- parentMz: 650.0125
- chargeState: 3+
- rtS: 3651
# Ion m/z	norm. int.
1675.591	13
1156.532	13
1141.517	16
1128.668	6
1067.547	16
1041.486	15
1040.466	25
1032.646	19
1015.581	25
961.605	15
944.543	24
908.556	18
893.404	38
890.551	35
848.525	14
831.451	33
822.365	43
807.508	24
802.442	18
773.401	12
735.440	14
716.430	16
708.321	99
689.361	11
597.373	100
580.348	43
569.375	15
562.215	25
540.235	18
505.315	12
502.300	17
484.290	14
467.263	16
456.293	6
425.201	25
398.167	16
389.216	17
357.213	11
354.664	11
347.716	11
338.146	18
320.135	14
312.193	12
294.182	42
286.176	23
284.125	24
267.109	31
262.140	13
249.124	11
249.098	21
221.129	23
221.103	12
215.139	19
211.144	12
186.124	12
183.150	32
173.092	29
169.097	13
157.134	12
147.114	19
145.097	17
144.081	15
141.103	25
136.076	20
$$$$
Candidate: K(cam)QGLLPLTFANPADYDK, 0.75 or (cam)-KQGLLPLTFANPADYDK, 0.15
Protein: Aconitate hydratase, mitochondrial (mAcon1, Q9VIE8)
Peak assignments for the leading candidate: Y immonium = 136.08; int(PA-28) = 141.10; y_1 = 147.11; int(PA) = 169.10; int(LP-28) = 183.15; int(LP) = 211.14; int(LT) = 215.14; int(TF-28) = 221.13; int(TF) = 249.12; y_2 = 262.14; int(PAD) = 284.13; int(PLT-18) = 294.18; int(PLT) = 312.19; b_6^2 = 347.72; y_6^2 = 354.66; int(NPAD) = 398.17; y_3 = 425.20; a_4 = 456.29; b_4-17 = 467.26; b_4 = 484.29; y_4 = 540.24; int(PADYD) = 562.22; a_5 = 569.38; b_5-17 = 580.35; b_5 = 597.37; y_6 = 708.32; b_7 = 807.51; y_7 = 822.37; b_8-18 = 890.55; y_8 = 893.40; b_8 = 908.56; y_9 = 1040.47; y_10 = 1141.52

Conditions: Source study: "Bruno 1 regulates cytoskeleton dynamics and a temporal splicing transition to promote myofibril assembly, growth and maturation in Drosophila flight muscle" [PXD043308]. This sample is of Drosophila melanogaster origin. Recorded for this sample: material: flight muscle. Cleavage enzyme: trypsin. Instrument used: Q Exactive HF. Fragmentation used: HCD.